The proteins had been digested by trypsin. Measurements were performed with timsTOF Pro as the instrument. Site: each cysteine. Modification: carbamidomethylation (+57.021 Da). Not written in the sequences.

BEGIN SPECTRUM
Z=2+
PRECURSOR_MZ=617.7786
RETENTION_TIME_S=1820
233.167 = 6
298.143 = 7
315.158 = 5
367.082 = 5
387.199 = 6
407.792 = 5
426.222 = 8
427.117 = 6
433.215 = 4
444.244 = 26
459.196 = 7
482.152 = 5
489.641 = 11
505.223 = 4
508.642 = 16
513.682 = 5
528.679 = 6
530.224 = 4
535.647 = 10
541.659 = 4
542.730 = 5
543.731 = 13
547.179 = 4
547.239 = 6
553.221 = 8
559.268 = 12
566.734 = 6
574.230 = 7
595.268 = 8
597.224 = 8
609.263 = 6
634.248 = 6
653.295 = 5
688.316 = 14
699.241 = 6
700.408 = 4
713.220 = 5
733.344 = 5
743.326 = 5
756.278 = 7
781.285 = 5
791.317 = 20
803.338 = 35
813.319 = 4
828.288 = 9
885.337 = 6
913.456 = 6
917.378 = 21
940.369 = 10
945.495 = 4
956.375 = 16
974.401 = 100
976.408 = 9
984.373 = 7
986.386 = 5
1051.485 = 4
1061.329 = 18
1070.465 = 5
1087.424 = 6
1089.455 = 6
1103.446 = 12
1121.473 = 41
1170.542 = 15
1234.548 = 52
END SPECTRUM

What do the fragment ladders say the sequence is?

Given a precursor m/z of 617.7786 and a charge of 2+, the neutral mass equals 1233.543 Da.

y series, C-terminal residue first, counted from water plus a proton (19.018):
y ion 444.244: +425.226 = a gap, not read here
y ion 559.268: +115.024 = D
y ion 688.316: +129.048 = E
y ion 803.338: +115.022 = D
y ion 917.378: +114.040 = N
y ion 974.401: +57.023 = G
y ion 1121.473: +147.072 = F
What remains between the final y ion and the whole peptide (MH+)? 113.08 = L/I

What the steps support is LFGNDED[425.226]; they leave the rest open. I and L are not distinguished.

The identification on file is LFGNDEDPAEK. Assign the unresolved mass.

PAEK accounts for the 425.226 gap (calc. 425.227).
Its calculated mass is 1233.551 Da, and the precursor gives 1233.543.

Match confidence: very high, 99%
Explained peaks: 974.401 is y9 | 1234.548 is parent | 1121.473 is y10 | 803.338 is y7 | 444.244 is y4 | 917.378 is y8 | 791.317 is b7 | 688.316 is y6 | 1103.446 is y10-H2O | 559.268 is y5 | 459.196 is y8^2+ | 233.167 is a2 | 609.263 is parent-NH3^2+ | 530.224 is b5-NH3